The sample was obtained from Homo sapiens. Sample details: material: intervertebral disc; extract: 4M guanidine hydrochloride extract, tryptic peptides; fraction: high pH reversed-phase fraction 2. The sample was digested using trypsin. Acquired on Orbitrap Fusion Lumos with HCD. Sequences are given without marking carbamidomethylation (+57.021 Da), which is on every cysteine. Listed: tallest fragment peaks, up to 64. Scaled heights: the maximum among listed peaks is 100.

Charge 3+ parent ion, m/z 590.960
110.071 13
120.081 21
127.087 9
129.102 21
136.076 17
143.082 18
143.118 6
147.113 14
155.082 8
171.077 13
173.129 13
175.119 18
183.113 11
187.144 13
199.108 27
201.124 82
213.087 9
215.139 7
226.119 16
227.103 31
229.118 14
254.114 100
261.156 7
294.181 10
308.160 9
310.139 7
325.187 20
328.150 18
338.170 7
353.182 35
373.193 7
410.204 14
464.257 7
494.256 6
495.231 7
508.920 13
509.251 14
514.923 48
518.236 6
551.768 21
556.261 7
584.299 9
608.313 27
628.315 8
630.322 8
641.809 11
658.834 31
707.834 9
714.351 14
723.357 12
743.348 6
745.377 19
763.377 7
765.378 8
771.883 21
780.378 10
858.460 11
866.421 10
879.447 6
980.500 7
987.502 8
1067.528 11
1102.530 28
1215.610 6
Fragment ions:
- imm(H), 110.071
- y1-H2O+, 129.102
- y1+, 147.113
- a2+, 201.124
- b2+, 229.118
- y2+, 261.156
- b3-H2O+, 308.160
- int PET-H2O, 310.139
- int PET, 328.150
- y6-H2O++, 373.193
- y8-H2O++, 494.256
- y4-H2O+, 495.231
- y13+++, 514.923
- y9++, 551.768
- b5+, 556.261
- y10++, 608.313
- y11++, 658.834
- y12-H2O++, 714.351
- y12++, 723.357
- y6-H2O+, 745.377
- y13++, 771.883
- y7-H2O+, 858.460
- y8-H2O+, 987.502
- y9+, 1102.530
- y10+, 1215.610
First choice: DLPETLN[Ammonia-loss]ELHLDHNK [likely]
Neutral mass: 1769.858 Da